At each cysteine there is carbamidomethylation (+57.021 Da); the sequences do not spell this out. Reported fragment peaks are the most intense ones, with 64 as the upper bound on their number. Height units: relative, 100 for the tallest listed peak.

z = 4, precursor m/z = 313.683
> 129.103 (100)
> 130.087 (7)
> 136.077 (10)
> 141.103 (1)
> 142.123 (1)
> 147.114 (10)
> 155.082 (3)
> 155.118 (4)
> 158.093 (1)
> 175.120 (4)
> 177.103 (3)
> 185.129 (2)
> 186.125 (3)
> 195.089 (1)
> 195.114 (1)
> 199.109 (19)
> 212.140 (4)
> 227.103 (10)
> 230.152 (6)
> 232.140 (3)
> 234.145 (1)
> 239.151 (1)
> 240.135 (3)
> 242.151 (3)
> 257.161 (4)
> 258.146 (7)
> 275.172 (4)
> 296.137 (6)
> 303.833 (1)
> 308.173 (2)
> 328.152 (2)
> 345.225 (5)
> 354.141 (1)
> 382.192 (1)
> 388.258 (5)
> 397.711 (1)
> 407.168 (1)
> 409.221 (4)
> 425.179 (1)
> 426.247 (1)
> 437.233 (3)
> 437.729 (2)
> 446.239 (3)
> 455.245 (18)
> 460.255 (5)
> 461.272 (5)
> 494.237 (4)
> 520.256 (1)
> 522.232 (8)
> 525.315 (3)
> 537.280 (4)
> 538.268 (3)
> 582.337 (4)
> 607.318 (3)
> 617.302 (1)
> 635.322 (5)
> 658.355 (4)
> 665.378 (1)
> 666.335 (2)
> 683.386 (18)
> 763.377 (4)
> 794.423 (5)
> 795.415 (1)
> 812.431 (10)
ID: LTKPETGHLQK (confidence 99%)
Calculated monoisotopic mass: 1250.6983 Da
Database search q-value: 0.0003
Observed mass: 1250.703 Da
Ions assigned: 129.103 is y_1-H2O; 130.087 is y_1-NH3; 147.114 is y_1; 257.161 is y_2-H2O; 258.146 is y_2-NH3; 275.172 is y_2; 296.137 is internal TGH; 303.833 is y_8^3; 308.173 is internal GHL; 328.152 is internal PET; 388.258 is y_3; 397.711 is y_7-H2O^2; 409.221 is internal TGHL; 425.179 is internal ETGH; 446.239 is y_8-H2O^2; 455.245 is y_8^2; 522.232 is internal PETGH; 525.315 is y_4; 582.337 is y_5; 635.322 is internal PETGHL; 665.378 is y_6-H2O; 683.386 is y_6; 794.423 is y_7-H2O; 812.431 is y_7

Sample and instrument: The sample was sourced from Arabidopsis thaliana. Experimental condition: strain: Col-0; genotype: wild type; material: seedlings (cotyledons); treatment: none (no lincomycin); time: 6 days after sowing; extract: soluble protein fraction. Proteolysis: trypsin. Run on Q Exactive.